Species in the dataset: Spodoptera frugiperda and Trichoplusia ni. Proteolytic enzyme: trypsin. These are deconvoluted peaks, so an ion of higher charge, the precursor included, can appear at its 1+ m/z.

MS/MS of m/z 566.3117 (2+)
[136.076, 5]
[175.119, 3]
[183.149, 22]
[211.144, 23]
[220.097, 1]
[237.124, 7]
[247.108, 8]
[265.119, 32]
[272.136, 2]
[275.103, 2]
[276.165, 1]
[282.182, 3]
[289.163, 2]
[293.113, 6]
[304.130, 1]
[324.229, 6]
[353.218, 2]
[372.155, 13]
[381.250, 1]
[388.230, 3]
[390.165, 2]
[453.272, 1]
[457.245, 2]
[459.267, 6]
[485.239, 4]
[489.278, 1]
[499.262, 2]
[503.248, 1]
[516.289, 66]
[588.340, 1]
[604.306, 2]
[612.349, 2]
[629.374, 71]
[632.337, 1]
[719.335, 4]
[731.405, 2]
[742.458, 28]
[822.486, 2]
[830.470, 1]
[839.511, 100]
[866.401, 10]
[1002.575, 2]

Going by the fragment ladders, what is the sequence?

The precursor ion (m/z 566.3117, charge 2+) has a neutral mass of 1130.609 Da.

y ladder (C-terminus first), start = water + proton (19.018):
y1 175.119: +156.101 = R
y2 289.163: +114.044 = N
y3 388.230: +99.067 = V
y4 459.267: +71.037 = A
y5 516.289: +57.022 = G
y6 629.374: +113.085 = L/I
y7 742.458: +113.084 = L/I
y8 839.511: +97.053 = P
y9 1002.575: +163.064 = Y
Going from the last y ion to the whole peptide (MH+): 129.04 = E

Here is the b series, read from the N-terminus and starting from a proton (1.007):
b2 293.113: +292.106 = perhaps E + Y (order unknown)
b3 390.165: +97.052 = P
b4 503.248: +113.083 = L/I

Sequence matched: EYPLLGAVNR (theoretical mass 1130.608 Da). These steps cannot tell L from I.

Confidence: 99%
What each peak is: {"y1+": 175.119, "y2+": 289.163, "y3+": 388.230, "y4+": 459.267, "y5+": 516.289, "y6+": 629.374, "y7+": 742.458, "y8+": 839.511, "y9+": 1002.575, "b2+": 293.113, "b3+": 390.165, "b4+": 503.248, "y2-NH3+": 272.136, "y5-NH3+": 499.262, "y6-NH3+": 612.349, "y8-NH3+": 822.486, "b2-H2O+": 275.103, "b3-H2O+": 372.155, "b4-H2O+": 485.239, "a2+": 265.119, "PL-CO internal": 183.149, "PL internal": 211.144, "PLL internal": 324.229, "PLLG internal": 381.250, "immonium Y": 136.076}